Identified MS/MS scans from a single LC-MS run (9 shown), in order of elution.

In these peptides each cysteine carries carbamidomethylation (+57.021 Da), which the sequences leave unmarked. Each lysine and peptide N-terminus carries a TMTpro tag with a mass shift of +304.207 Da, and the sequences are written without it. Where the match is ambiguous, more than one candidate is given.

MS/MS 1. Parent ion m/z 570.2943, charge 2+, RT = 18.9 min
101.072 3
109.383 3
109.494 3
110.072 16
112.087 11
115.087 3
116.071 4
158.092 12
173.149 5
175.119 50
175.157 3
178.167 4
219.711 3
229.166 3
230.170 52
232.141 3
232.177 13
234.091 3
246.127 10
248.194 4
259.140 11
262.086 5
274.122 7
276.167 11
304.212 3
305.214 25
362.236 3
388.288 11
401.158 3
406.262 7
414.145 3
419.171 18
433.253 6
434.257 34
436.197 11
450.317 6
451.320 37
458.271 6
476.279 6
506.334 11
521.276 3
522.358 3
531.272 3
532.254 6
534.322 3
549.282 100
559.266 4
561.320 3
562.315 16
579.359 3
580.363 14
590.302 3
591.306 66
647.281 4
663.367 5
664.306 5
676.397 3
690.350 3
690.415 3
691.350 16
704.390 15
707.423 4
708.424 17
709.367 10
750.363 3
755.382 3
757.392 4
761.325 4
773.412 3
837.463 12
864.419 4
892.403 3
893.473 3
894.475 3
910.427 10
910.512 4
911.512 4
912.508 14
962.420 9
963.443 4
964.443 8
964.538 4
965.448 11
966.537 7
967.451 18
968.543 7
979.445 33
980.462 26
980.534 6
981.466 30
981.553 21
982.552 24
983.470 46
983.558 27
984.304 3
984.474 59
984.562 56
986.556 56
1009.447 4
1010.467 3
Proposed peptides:
* GNDICTR [0.99]
Backbone bonds with an ion: 6 of 6
Assigned peaks: y4 at 549.282; b3 at 591.306; y1 at 175.119; intact tag at 305.214; y3-NH3 at 419.171; b4 at 704.390; y1-NH3 at 158.092; y2 at 276.167; y2-NH3 at 259.140; Imm-R-NH3 at 112.087; y3 at 436.197; b2 at 476.279; b2-H2O at 458.271; y4-NH3 at 532.254; y5 at 664.306; y6-NH3 at 761.325; y5-NH3 at 647.281; b5 at 864.419; b1 at 362.236; y4-H2O at 531.272; a4 at 676.397

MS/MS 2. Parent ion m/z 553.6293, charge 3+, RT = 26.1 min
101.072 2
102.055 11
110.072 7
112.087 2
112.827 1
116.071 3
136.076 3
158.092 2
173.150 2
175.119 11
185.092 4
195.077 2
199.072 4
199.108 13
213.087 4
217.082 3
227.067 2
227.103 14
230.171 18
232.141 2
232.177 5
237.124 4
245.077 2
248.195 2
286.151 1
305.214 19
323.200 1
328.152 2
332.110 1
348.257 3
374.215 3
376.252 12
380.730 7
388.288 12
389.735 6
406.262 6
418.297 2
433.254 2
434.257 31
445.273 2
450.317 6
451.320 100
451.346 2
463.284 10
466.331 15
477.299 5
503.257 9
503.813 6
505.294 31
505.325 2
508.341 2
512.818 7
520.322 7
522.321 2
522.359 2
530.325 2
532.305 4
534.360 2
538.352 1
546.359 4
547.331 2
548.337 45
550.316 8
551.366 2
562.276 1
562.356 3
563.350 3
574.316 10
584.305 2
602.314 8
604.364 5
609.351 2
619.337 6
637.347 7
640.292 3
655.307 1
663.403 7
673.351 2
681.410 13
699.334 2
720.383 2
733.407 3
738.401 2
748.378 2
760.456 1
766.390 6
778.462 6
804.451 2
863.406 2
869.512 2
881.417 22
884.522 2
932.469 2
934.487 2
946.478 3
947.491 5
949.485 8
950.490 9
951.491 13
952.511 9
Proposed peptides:
* ASSSEDPETK [0.99]
Backbone bonds with an ion: 8 of 9
Assigned peaks: y1 at 451.320; b6 at 881.417; intact tag at 305.214; y3 at 681.410; b1 at 376.252; Imm-E at 102.055; b2 at 463.284; y6-NH3++ at 503.257; b3 at 550.316; b4 at 637.347; y4-H2O++ at 380.730; y3-H2O at 663.403; b5 at 766.390; y4++ at 389.735; y4 at 778.462; b4-H2O at 619.337; b3-H2O at 532.305; a1 at 348.257; y2-H2O at 534.360; internal PET at 328.152; a4 at 609.351; b6-H2O at 863.406; a3 at 522.321; b2-H2O at 445.273; b5-H2O at 748.378; y4-H2O at 760.456; internal SED at 332.110

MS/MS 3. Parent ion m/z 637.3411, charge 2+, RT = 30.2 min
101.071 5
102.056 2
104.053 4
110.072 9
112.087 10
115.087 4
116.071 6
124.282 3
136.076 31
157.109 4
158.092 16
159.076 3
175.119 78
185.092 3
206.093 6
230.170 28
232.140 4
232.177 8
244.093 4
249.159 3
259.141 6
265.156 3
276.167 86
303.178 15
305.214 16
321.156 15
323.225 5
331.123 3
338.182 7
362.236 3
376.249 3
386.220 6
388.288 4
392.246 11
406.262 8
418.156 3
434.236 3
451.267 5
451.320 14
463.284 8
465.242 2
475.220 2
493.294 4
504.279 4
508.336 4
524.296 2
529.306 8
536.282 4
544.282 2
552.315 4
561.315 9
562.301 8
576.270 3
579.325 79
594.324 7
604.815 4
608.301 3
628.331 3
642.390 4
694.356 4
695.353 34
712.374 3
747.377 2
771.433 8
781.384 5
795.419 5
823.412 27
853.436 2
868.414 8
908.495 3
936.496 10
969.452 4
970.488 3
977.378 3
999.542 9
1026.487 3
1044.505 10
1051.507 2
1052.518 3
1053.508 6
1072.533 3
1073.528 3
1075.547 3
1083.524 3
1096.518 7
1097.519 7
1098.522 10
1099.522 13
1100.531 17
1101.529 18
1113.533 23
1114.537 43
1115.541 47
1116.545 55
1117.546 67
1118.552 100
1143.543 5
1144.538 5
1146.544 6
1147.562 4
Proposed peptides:
* TSSDQLYR [0.99]
Backbone bonds with an ion: 7 of 7
Assigned peaks: y4 at 579.325; y1 at 175.119; b4 at 695.353; Imm-Y at 136.076; b5 at 823.412; intact tag at 305.214; y1-NH3 at 158.092; y2-NH3 at 321.156; b6 at 936.496; Imm-R-NH3 at 112.087; y4-H2O at 561.315; y4-NH3 at 562.301; y7 at 868.414; b1 at 406.262; y2 at 338.182; y3 at 451.267; a5 at 795.419; Imm-Q at 101.071; y6 at 781.384; y5 at 694.356; b2 at 493.294; y1-H2O at 157.109; internal SSDQ at 418.156; y3-NH3 at 434.236; a6 at 908.495; internal SDQ at 331.123; precursor-H2O++ at 628.331
Likely also present: SHLEIDTR/2 at m/z 637.85, with y2 at 276.167; y4 at 504.279; b2 at 529.306; b3 at 642.390; b4 at 771.433; b6 at 999.542

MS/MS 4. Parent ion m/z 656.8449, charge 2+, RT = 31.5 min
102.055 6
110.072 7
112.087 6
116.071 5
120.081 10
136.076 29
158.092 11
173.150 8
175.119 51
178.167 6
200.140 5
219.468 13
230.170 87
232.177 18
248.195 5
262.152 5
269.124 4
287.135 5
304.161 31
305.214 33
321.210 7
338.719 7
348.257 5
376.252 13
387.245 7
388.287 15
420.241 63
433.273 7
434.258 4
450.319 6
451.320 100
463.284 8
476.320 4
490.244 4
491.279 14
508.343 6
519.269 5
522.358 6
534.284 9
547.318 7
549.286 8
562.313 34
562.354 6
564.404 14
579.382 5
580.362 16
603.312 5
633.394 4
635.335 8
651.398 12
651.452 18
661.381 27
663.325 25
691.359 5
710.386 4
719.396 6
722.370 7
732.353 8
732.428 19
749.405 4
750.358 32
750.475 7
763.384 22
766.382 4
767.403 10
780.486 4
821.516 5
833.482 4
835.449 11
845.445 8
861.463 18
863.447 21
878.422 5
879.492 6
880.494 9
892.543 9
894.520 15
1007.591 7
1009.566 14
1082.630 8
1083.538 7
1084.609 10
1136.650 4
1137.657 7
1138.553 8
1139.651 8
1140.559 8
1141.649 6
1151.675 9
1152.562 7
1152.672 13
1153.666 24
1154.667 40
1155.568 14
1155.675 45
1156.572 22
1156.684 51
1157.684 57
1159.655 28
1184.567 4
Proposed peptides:
* QNYGIEER [0.90]
Backbone bonds with an ion: 7 of 7
Assigned peaks: y1 at 175.119; intact tag at 305.214; y2 at 304.161; Imm-Y at 136.076; b5-NH3 at 863.447; y1-NH3 at 158.092; b4 at 767.403; b5 at 880.494; b7 at 1138.553; b1 at 433.273; b2 at 547.318; Imm-R-NH3 at 112.087; Imm-E at 102.055; y2-NH3 at 287.135; y5 at 603.312; b4-H2O at 749.405; b3 at 710.386; y6 at 766.382

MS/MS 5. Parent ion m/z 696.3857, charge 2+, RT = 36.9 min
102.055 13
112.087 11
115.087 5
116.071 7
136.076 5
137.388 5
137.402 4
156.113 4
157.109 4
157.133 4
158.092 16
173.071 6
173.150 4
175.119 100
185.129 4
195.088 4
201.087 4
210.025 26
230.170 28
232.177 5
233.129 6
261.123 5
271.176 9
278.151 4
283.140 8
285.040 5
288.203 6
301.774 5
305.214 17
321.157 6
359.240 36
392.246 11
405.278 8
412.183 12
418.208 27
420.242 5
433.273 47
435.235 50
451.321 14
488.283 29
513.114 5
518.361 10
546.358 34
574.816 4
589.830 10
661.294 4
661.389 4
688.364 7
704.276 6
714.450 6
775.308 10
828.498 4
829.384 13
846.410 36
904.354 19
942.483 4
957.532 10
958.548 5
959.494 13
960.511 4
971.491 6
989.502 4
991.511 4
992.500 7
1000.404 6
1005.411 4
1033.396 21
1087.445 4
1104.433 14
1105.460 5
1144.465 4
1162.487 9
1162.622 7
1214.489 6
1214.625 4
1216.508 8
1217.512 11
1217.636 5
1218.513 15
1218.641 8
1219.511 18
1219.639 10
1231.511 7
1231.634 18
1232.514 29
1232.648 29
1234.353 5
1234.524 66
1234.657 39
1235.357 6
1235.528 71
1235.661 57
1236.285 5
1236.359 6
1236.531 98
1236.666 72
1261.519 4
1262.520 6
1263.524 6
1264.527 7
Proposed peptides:
* QIPANEPYR [0.99]
Backbone bonds with an ion: 5 of 8
Assigned peaks: y1 at 175.119; y3 at 435.235; b1 at 433.273; y7 at 846.410; b2 at 546.358; y3-NH3 at 418.208; intact tag at 305.214; y1-NH3 at 158.092; y8 at 959.494; Imm-E at 102.055; y7-NH3 at 829.384; internal PANE at 412.183; Imm-R-NH3 at 112.087; b6 at 957.532; a2 at 518.361; a1 at 405.278; internal PAN at 283.140; y2-NH3 at 321.157; b4 at 714.450; Imm-Y at 136.076; y1-H2O at 157.109; y5-NH3 at 661.294

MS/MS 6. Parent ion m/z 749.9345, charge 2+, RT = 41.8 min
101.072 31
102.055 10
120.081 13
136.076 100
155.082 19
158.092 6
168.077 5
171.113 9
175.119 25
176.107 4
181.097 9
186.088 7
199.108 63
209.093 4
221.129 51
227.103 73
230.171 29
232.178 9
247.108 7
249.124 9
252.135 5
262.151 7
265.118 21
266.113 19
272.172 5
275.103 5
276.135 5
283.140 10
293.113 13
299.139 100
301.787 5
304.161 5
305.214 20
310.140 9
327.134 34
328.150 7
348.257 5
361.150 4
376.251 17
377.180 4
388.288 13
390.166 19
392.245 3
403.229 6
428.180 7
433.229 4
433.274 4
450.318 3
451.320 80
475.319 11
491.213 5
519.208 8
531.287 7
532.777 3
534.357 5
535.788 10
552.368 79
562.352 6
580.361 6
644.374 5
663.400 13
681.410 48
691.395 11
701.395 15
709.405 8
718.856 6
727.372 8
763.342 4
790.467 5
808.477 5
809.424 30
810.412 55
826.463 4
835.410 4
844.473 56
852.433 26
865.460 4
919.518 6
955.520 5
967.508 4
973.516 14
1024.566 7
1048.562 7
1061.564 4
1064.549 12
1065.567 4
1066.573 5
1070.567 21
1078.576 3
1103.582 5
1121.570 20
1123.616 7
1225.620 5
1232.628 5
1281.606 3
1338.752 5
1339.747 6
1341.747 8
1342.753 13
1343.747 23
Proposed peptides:
* AVSEVEEK [0.90]
Backbone bonds with an ion: 7 of 7
Assigned peaks: y1 at 451.320; intact tag at 305.214; b1 at 376.251; a4 at 663.400; b4 at 691.395; b2 at 475.319; Imm-E at 102.055; y3 at 709.405; y7 at 1123.616; b7 at 1048.562; b3 at 562.352; y2 at 580.361; b6 at 919.518; a3 at 534.357; a1 at 348.257; y4 at 808.477; b5 at 790.467

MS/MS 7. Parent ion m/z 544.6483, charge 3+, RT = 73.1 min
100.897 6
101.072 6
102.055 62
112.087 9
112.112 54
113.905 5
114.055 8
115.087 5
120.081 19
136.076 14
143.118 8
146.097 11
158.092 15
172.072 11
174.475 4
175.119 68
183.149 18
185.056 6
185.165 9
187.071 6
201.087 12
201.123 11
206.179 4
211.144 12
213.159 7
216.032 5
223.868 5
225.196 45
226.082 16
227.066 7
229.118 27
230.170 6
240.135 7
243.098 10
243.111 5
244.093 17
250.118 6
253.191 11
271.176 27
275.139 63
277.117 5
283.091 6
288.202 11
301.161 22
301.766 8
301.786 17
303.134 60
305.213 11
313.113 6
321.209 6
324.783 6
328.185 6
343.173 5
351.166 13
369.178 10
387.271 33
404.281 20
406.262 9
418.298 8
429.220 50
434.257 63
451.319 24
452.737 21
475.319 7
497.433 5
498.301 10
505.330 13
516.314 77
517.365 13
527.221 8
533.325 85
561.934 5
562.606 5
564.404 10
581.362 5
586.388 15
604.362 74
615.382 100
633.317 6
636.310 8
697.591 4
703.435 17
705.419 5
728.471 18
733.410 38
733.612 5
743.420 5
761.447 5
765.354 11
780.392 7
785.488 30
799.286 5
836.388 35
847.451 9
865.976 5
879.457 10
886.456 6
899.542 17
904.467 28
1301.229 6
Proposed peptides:
* EVAENGLVEVLR [0.99]
Backbone bonds with an ion: 11 of 11
Assigned peaks: y5 at 615.382; b2 at 533.325; y4 at 516.314; b3 at 604.362; y1 at 175.119; b1 at 434.257; Imm-E at 102.055; b4 at 733.410; y3 at 387.271; y7 at 785.488; b6 at 904.467; internal VE at 229.118; y2-NH3 at 271.176; y6 at 728.471; internal EN at 244.093; internal EN-H2O at 226.082; y1-NH3 at 158.092; a2 at 505.330; internal AE at 201.087; internal NG at 172.072; internal VE-CO at 201.123; y2 at 288.202; intact tag at 305.213; y4-H2O at 498.301; Imm-R-NH3 at 112.087; b5 at 847.451; a1 at 406.262; internal LV-CO at 185.165; internal LV at 213.159; b6-H2O at 886.456; internal VEV at 328.185

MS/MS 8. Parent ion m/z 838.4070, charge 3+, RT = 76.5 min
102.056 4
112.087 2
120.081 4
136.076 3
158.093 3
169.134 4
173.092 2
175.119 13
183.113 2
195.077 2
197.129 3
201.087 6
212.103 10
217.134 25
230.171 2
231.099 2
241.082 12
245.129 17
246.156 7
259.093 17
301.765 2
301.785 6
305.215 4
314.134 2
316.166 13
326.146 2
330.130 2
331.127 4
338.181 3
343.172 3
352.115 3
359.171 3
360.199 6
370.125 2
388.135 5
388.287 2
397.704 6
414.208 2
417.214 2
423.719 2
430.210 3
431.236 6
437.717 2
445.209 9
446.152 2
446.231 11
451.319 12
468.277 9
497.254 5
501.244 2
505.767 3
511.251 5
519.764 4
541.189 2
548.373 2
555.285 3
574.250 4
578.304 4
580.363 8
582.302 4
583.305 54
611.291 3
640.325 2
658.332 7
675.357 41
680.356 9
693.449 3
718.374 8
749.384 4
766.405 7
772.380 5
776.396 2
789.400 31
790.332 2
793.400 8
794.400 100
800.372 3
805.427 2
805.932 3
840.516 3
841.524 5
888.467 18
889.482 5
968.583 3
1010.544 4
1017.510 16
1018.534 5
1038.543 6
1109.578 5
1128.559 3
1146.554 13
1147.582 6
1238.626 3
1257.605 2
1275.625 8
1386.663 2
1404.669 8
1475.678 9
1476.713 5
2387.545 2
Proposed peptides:
* YDPNPFAEEEEVNPFANAR [0.90]
Backbone bonds with an ion: 15 of 18
Assigned peaks: b4 at 794.400; b2 at 583.305; y6 at 675.357; y7 at 789.400; internal PF-CO at 217.134; y8 at 888.467; internal PF at 245.129; internal EE at 259.093; y9 at 1017.510; y10 at 1146.554; internal PFA at 316.166; y1 at 175.119; internal EE-H2O at 241.082; internal PN at 212.103; y13 at 1475.678; b3 at 680.356; b1 at 468.277; internal PFAE at 445.209; a4 at 766.405; y6-NH3 at 658.332; y2 at 246.156; y4 at 431.236; y3 at 360.199; internal AE at 201.087; y7-NH3 at 772.380; internal EEE at 388.135; internal PFAEE at 574.250; Imm-F at 120.081; Imm-E at 102.056; y5 at 578.304; intact tag at 305.215; y1-NH3 at 158.093; internal NPFA at 430.210; y3-NH3 at 343.172; y6++ at 338.181; Imm-Y at 136.076; internal NPF at 359.171; internal EE-CO at 231.099; internal AE-CO at 173.092; internal EEE-H2O at 370.125; internal PFANA at 501.244; internal AEE at 330.130; b4-H2O at 776.396; Imm-R-NH3 at 112.087; y4-NH3 at 414.208

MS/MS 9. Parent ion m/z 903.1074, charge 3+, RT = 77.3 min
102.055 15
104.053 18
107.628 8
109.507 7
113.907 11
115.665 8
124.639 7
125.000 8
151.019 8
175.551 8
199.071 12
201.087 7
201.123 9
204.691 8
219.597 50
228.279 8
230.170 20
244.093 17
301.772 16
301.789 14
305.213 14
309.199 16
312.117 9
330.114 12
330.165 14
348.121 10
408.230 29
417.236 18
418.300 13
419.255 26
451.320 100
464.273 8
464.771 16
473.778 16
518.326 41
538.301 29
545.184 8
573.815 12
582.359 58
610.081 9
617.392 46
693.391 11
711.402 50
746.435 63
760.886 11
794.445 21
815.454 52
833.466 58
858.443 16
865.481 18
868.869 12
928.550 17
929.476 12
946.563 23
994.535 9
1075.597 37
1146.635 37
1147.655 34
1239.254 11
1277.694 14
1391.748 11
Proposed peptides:
* NVVESLEAMNEEEAM[Oxidation]EMK [0.99]
Backbone bonds with an ion: 13 of 17
Assigned peaks: y1 at 451.320; b4 at 746.435; y2 at 582.359; b5 at 833.466; b5-H2O at 815.454; y3 at 711.402; b3 at 617.392; b2 at 518.326; b7 at 1075.597; b8 at 1146.635; b1 at 419.255; b6 at 946.563; y4-CH4SO at 794.445; y5-CH4SO at 865.481; Imm-M at 104.053; internal NE at 244.093; b6-H2O at 928.550; y4 at 858.443; Imm-E at 102.055; intact tag at 305.213; internal ESL at 330.165; internal EAM[Oxidation]-H2O at 330.114; y5 at 929.476; y3-H2O at 693.391; internal EAM[Oxidation] at 348.121; internal SL at 201.123; internal EA at 201.087

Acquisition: Organism: Arabidopsis thaliana. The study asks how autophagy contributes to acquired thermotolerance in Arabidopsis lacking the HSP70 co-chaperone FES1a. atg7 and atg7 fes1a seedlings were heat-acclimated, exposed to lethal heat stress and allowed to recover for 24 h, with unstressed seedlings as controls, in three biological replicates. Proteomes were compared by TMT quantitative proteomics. Conditions of this sample: material: seedlings; medium: MS solid medium. Enzyme: trypsin. Note that the data were acquired on Q Exactive HF with HCD fragmentation.